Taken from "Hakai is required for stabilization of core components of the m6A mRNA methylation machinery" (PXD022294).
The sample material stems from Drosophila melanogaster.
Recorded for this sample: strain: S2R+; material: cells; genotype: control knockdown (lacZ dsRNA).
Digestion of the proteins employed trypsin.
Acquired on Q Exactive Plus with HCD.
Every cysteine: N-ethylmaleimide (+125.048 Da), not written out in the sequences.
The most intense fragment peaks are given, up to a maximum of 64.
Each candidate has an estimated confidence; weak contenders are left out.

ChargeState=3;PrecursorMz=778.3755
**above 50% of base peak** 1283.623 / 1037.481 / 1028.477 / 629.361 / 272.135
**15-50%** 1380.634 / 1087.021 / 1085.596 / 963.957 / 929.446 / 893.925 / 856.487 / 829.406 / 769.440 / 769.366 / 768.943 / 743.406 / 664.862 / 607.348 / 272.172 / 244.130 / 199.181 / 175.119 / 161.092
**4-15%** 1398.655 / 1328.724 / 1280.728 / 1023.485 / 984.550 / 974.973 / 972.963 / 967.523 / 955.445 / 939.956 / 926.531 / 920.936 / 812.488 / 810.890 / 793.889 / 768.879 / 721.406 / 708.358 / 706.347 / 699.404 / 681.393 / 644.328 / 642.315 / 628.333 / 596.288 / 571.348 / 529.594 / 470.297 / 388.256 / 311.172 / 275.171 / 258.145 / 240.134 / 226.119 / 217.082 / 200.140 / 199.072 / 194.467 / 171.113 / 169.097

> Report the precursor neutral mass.
Result 2332.105 Da; calc: (m/z − 1.00728) × 3.

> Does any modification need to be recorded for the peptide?
None.

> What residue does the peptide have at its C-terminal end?
Alanine (A).

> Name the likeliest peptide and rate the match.
AKLDEASTKDEVQNGAEASEVAA
How sure: 99%
Other contenders: none in contention

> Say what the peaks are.
161.092 y2+
200.140 b2+
628.333 b6+
644.328 b12++
708.358 b13++
793.889 b15++
829.406 b16++
893.925 b17++
929.446 b18++
972.963 b19++
1037.481 b20++
1087.021 b21++
1028.477 y11-H2O+
920.936 b18-NH3++
963.957 b19-H2O++

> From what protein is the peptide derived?
Anon1A4 (Df31, O16043), residues 161 to 183.

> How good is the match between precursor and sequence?
m/z calculated: 778.3750. Resulting error: +0.7 ppm.

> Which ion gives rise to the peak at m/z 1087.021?
Ion b21++ is the peak at m/z 1087.021: the first 21 residues (AKLDEASTKDEVQNGAEASEV), charge 2+.

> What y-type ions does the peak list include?
y2.